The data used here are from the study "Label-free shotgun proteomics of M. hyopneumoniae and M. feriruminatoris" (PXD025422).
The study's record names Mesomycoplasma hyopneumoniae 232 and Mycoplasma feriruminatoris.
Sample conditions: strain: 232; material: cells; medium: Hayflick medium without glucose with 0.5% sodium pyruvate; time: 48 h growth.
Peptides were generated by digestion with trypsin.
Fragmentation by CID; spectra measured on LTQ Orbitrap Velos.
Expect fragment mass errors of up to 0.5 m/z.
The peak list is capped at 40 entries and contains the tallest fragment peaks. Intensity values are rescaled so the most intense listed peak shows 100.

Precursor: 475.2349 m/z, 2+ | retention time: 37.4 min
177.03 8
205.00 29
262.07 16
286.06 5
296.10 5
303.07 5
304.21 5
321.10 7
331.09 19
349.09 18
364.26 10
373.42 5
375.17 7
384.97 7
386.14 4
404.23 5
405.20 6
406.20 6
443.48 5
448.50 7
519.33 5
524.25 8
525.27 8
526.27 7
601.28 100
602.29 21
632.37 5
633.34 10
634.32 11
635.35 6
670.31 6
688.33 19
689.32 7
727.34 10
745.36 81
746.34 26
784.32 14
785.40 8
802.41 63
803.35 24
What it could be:
* FGGSPEIDK [0.99]
Mods: none; Chemical formula: C42H64N10O15; Bond coverage: 5 of 8; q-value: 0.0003; Source protein: Lipoprotein (mhp502, Q600F3); Neutral mass: 948.455 Da; Order not shown by the fragments: G3-S4, P5-E6, I7-D8
Peak labels:
m/z 375.17: y3
m/z 601.28: y5
m/z 745.36: y7
m/z 802.41: y8
m/z 205.00: b2
m/z 349.09: b4
m/z 803.35: b8
m/z 727.34: y7-H2O
m/z 364.26: y7-H2O^2
m/z 784.32: y8-H2O
m/z 331.09: b4-H2O
m/z 177.03: a2
m/z 321.10: a4
m/z 262.07: y2 or b3
m/z 688.33: y6 or b7
m/z 602.29: y5 M+1
m/z 746.34: y7 M+1
m/z 785.40: y8-H2O M+1